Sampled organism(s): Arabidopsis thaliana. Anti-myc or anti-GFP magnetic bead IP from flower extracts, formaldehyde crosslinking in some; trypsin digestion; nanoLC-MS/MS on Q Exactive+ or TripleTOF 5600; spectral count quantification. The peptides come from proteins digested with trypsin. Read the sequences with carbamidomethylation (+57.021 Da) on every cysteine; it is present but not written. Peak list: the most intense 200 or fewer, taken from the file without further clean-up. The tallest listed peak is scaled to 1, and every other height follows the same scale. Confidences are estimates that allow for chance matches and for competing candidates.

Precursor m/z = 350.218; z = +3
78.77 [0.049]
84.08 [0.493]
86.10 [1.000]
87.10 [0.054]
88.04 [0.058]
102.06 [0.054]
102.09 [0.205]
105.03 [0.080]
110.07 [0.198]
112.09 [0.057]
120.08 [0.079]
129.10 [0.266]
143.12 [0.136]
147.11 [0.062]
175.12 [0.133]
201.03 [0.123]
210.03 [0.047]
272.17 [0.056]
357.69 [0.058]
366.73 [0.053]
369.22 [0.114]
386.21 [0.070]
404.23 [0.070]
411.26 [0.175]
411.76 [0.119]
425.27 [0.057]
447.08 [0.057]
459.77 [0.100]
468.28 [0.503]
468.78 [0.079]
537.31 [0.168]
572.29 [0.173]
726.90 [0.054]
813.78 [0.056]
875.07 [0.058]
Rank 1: LNKRPAPPR - confident, 99%
Elemental formula: C46H81N17O11; Monoisotopic mass: 1047.6301 Da; Intensity explained: 60%; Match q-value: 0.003; Neutral mass: 1047.632 Da; Order taken from the database: K3-R4, P5-A6
Fragment assignments: 86.10 immonium L/I, 468.28 y8(2+), 84.08 immonium K-NH3, 411.26 y7(2+), 537.31 y5, 175.12 y1, 411.76 y7(2+) M+1, 369.22 y3, 459.77 y8-NH3(2+), 468.78 y8(2+) M+1, 112.09 immonium R-NH3, 272.17 y2, 87.10 immonium L/I M+1